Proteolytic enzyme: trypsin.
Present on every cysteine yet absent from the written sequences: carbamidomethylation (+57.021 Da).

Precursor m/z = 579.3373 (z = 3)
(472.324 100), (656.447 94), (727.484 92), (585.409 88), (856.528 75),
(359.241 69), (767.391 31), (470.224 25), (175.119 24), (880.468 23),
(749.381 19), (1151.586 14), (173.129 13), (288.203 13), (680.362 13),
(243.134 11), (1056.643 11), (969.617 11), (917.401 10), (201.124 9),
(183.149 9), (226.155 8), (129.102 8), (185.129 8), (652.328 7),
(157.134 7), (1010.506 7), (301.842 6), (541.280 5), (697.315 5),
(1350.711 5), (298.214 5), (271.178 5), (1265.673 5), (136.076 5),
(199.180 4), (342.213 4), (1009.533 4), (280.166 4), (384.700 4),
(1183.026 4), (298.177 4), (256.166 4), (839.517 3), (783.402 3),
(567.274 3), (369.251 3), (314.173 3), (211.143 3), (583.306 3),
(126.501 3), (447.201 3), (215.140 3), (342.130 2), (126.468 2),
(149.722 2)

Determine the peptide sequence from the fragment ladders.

The neutral mass of the precursor (m/z 579.3373, 3+) is 1734.990 Da.

y ladder, starting at 19.018 for water plus a proton, read from the C-terminus:
y1 175.119: +156.101 = R
y2 288.203: +113.084 = L/I
y3 359.241: +71.038 = A
y4 472.324: +113.083 = L/I
y5 585.409: +113.085 = L/I
y6 656.447: +71.038 = A
y7 727.484: +71.037 = A
y8 856.528: +129.044 = E
y9 969.617: +113.089 = L/I
y10 1056.643: +87.026 = S
The gap from the last y ion to the whole peptide (MH+) is 679.35, which corresponds to an unread stretch

The b ions, taken from the N-terminus, build up from a proton (1.007):
b2 226.155: +225.148 = a gap that may be K + P (this step gives no order)
b4 470.224: +244.069 = a gap that may be D + E, or M(+15.99) + P (this step gives no order)
b5 567.274: +97.050 = P
b6 680.362: +113.088 = L/I
b7 767.391: +87.029 = S
b(n) 1151.586: +384.195 = an unread stretch

Result: [225.148][244.069]PLSLEAALLALR, incomplete where a mass is shown. Each L may be isoleucine.

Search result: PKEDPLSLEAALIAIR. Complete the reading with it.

Gap 225.148 -> PK (225.148)
Gap 244.069 -> ED (244.070)
The peptide's calculated mass is 1734.988 Da.

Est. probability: 0.98
Peak assignments:
157.134,int(AL-CO)
173.129,int(LS-CO)
175.119,y1
183.149,int(PL-CO)
185.129,int(AL)
201.124,int(LS)
211.143,int(PL)
215.140,int(LE-CO)
226.155,b2
243.134,int(LE)
256.166,int(AAL)
271.178,y2-NH3
280.166,int(PLS-H2O)
288.203,y2
298.177,int(PLS)
298.214,int(ALI)
314.173,int(LEA)
342.130,int(EDP)
342.213,y3-NH3
359.241,y3
369.251,int(AALI)
470.224,b4
472.324,y4
567.274,b5
585.409,y5
656.447,y6
680.362,b6
727.484,y7
749.381,b7-H2O
767.391,b7
856.528,y8
969.617,y9
1056.643,y10
1151.586,b11